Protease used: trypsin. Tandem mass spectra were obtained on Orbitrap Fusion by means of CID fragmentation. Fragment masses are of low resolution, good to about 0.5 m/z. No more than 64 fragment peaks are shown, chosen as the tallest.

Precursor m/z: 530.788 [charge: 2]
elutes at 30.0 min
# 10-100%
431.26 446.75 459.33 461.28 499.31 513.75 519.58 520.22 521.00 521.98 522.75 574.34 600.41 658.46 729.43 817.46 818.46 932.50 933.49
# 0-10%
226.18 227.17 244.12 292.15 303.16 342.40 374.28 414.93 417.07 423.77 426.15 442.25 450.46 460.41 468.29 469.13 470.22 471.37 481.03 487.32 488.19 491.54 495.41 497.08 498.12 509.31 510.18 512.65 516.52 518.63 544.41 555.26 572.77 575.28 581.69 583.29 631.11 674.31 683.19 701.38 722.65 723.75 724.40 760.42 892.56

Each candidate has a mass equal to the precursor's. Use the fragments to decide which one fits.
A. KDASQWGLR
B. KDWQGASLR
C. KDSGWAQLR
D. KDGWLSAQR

D: KDGWLSAQR.

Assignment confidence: almost certain
Peak identities: {"226.18": "b2-H2O", "227.17": "b2-NH3", "244.12": "b2", "303.16": "y2", "374.28": "y3", "461.28": "y4", "487.32": "b4", "521.98": "parent-H2O++", "574.34": "y5", "575.28": "y5 13C", "583.29": "b5-NH3", "600.41": "b5", "760.42": "y6", "817.46": "y7", "818.46": "y7 13C", "932.50": "y8", "933.49": "y8 13C"}